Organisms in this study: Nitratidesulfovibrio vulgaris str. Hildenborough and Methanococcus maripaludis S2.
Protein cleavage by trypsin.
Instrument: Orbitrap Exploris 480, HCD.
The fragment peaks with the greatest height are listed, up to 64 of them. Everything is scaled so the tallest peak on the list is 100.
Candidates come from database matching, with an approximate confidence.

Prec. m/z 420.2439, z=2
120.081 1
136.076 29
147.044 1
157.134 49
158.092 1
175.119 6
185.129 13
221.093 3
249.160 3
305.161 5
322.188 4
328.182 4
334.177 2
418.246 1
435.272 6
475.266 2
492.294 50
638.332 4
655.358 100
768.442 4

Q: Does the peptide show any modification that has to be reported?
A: Modifications to report: none.

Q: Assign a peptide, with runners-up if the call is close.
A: ALYGLFR
Assignment confidence: near certain
Lower-ranked matches: none close

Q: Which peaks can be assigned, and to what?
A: imm F at 120.081, imm Y at 136.076, a_2 at 157.134, y_1-NH3 at 158.092, y_1 at 175.119, b_2 at 185.129, int(YG) at 221.093, y_2-NH3 at 305.161, y_2 at 322.188, y_5++ at 328.182, int(LYG) at 334.177, y_3-NH3 at 418.246, y_3 at 435.272, y_4-NH3 at 475.266, y_4 at 492.294, y_5-NH3 at 638.332, y_5 at 655.358, y_6 at 768.442

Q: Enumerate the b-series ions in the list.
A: b2.

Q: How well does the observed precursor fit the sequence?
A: Referenced to the computed m/z of 420.2423, the error is +3.7 ppm.

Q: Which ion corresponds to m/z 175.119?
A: The ion observed at m/z 175.119 is y_1. It represents the last residue (R), charge 1+.